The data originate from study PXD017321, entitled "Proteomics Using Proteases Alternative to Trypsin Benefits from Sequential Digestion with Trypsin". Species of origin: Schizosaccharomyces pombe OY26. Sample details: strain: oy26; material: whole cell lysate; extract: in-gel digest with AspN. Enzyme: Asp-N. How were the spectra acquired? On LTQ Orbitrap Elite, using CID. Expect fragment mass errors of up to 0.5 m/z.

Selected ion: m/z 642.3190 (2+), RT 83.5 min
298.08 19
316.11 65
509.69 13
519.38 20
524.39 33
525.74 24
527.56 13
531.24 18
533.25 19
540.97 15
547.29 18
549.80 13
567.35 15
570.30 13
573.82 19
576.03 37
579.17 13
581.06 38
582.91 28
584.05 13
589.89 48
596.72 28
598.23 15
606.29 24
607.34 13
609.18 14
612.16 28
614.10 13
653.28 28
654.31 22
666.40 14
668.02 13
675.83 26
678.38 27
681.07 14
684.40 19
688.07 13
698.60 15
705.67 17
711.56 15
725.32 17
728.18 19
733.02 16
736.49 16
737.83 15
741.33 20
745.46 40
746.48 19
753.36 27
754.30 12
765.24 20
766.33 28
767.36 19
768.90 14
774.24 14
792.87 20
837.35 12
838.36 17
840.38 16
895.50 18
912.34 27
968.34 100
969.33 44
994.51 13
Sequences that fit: {"DQKFSFSGAPLS": "confident, 99%"}
PTMs: none
Chemical formula: C58H86N14O19
Monoisotopic mass: 1282.6194 Da
Intensity explained: 32%
Bond coverage: 7 of 11
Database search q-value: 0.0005
Precursor neutral mass: 1282.623 Da
Residues whose order the peaks leave open: D1-K3, G8-A9, P10-L11
Annotated peaks: {"b9": 968.34, "y3": 316.11, "b11++": 589.89, "b9 isotope": 969.33, "b6": 753.36, "y7": 678.38, "y9": 912.34, "b5": 606.29, "y8": 765.24, "b4": 519.38, "y6": 531.24, "b7": 840.38, "b6 isotope": 754.30}